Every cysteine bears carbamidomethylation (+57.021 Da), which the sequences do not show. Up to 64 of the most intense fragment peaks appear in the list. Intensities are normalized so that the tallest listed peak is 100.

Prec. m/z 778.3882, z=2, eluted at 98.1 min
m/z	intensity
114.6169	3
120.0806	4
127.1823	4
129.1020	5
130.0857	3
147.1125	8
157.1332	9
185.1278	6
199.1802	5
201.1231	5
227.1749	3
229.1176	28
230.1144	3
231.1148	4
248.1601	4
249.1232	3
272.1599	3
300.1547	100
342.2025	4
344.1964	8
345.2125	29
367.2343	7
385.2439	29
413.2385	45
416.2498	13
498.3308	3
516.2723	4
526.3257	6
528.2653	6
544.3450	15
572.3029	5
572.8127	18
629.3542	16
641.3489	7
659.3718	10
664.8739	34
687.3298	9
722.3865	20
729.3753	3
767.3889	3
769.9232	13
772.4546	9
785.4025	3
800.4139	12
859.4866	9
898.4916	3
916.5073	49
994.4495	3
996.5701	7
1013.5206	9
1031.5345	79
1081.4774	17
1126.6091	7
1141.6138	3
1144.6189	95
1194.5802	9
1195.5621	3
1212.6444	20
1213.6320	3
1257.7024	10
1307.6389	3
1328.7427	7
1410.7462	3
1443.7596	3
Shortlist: {"FTLISDEVDDFVR": "medium, 80%", "FTIISDEVDDFVR": "very low, 10%"}
Annotated peaks, taking the likeliest candidate:
114.6169	3	n/a
120.0806	4	imm F
127.1823	4	n/a
129.1020	5	n/a
130.0857	3	n/a
147.1125	8	n/a
157.1332	9	n/a
185.1278	6	n/a
199.1802	5	n/a
201.1231	5	n/a
227.1749	3	n/a
229.1176	28	n/a
230.1144	3	n/a
231.1148	4	b2-H2O+
248.1601	4	n/a
249.1232	3	b2+
272.1599	3	n/a
300.1547	100	n/a
342.2025	4	n/a
344.1964	8	b3-H2O+
345.2125	29	n/a
367.2343	7	n/a
385.2439	29	n/a
413.2385	45	n/a
416.2498	13	n/a
498.3308	3	n/a
516.2723	4	n/a
526.3257	6	n/a
528.2653	6	n/a
544.3450	15	n/a
572.3029	5	n/a
572.8127	18	n/a
629.3542	16	n/a
641.3489	7	n/a
659.3718	10	n/a
664.8739	34	n/a
687.3298	9	n/a
722.3865	20	n/a
729.3753	3	n/a
767.3889	3	n/a
769.9232	13	n/a
772.4546	9	n/a
785.4025	3	n/a
800.4139	12	n/a
859.4866	9	n/a
898.4916	3	n/a
916.5073	49	n/a
994.4495	3	y8+
996.5701	7	n/a
1013.5206	9	n/a
1031.5345	79	n/a
1081.4774	17	y9+
1126.6091	7	n/a
1141.6138	3	n/a
1144.6189	95	n/a
1194.5802	9	y10+
1195.5621	3	n/a
1212.6444	20	n/a
1213.6320	3	n/a
1257.7024	10	n/a
1307.6389	3	y11+
1328.7427	7	n/a
1410.7462	3	n/a
1443.7596	3	n/a

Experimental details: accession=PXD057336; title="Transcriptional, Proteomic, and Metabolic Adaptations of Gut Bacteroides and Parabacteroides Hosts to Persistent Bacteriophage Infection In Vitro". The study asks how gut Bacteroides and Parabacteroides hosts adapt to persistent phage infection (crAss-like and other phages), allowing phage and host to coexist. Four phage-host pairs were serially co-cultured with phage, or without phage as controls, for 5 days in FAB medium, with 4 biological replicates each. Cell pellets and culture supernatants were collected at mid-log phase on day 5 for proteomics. Protein cleavage by trypsin. The instrument was Orbitrap Exploris 480, and the fragmentation method was HCD.